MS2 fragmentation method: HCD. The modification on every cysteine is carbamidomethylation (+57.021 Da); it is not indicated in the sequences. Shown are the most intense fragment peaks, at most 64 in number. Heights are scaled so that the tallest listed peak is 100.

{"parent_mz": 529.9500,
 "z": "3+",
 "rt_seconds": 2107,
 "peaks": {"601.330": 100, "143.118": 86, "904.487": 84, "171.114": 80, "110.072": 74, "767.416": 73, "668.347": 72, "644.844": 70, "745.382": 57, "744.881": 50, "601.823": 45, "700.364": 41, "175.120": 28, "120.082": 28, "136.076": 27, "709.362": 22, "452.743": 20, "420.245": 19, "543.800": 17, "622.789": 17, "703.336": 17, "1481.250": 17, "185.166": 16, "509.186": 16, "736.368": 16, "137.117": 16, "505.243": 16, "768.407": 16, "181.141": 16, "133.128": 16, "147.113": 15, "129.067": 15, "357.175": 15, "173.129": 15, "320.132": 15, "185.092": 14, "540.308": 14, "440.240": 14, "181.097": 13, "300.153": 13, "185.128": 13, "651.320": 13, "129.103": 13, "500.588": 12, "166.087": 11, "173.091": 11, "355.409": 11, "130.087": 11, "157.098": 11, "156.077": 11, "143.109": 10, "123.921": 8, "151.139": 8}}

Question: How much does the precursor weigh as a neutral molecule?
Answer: Using (m/z − 1.00728) × 3, the mass is 1586.828 Da.

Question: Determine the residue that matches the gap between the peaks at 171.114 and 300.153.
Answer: Observed difference: 129.039. Matching residue: glutamate (E). Residue mass: 129.043.

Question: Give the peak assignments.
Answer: 175.120 y1+ | 440.240 y3+ | 668.347 y5+ | 767.416 y6+ | 904.487 y7+ | 452.743 y7++ | 601.330 y10++ | 644.844 y11++ | 709.362 y12++ | 744.881 y13++ | 171.114 b2+ | 300.153 b3+ | 651.320 y5-NH3+ | 543.800 y9-H2O++ | 700.364 y12-H2O++ | 736.368 y13-NH3++ | 143.118 a2+ | 157.098 SP-CO internal | 185.092 SP internal | 110.072 H immonium | 745.382 y13++ iso1

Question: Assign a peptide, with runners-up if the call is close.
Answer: {"VAESPTVHVEVHQR": 0.99}

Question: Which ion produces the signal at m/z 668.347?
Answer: Ion y5+ is the peak at m/z 668.347: the last 5 residues (EVHQR), charge 1+.

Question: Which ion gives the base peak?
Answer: m/z 601.330 = y10++; the last 10 residues (PTVHVEVHQR), charge 2+.